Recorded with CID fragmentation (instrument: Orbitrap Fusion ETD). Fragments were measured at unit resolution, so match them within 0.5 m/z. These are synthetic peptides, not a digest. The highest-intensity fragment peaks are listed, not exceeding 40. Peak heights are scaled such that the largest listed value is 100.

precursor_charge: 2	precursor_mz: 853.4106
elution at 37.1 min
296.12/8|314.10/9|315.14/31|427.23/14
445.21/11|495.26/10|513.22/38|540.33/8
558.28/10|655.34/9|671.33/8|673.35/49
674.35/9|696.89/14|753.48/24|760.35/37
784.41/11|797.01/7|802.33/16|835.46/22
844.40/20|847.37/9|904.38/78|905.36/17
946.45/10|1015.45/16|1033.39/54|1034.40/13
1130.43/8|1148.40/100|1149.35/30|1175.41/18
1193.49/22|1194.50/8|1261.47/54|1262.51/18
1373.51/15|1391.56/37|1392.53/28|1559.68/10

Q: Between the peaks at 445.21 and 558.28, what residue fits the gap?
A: The spacing of 113.07 matches leucine or isoleucine (L/I), whose residue mass is 113.08.

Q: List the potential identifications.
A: LSLMLDEGSSC[Carbamidomethyl]PTPAK
Assignment confidence: 0.99

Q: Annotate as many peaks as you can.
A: 296.12 -> b3-18, 314.10 -> b3, 315.14 -> y3, 427.23 -> b4-18, 445.21 -> b4, 495.26 -> y5-18, 513.22 -> y5, 540.33 -> b5-18, 558.28 -> b5, 655.34 -> b6-18, 673.35 -> y6 or b6, 696.89 -> y13(2+), 753.48 -> y14(2+), 760.35 -> y7, 784.41 -> b7-18, 797.01 -> y15(2+), 802.33 -> b7, 844.40 -> precursor-18(2+), 847.37 -> y8, 904.38 -> y9, 905.36 -> y9+i, 946.45 -> b9, 1015.45 -> b10-18, 1033.39 -> y10, 1034.40 -> y10+i, 1130.43 -> y11-18, 1148.40 -> y11, 1149.35 -> y11+i, 1175.41 -> b11-18, 1193.49 -> b11, 1194.50 -> b11+i, 1261.47 -> y12, 1262.51 -> y12+i, 1373.51 -> b13-18, 1391.56 -> b13, 1392.53 -> y13, 1559.68 -> b15

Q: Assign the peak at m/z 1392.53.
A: mz=1392.53; ion=y13; description=the last 13 residues (MLDEGSSCPTPAK), charge 1+

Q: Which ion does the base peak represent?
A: The peak at m/z 1148.40 comes from y11, that is, the last 11 residues (DEGSSCPTPAK), charge 1+.

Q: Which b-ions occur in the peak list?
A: b3, b4, b5, b7, b9, b11, b13 and b15.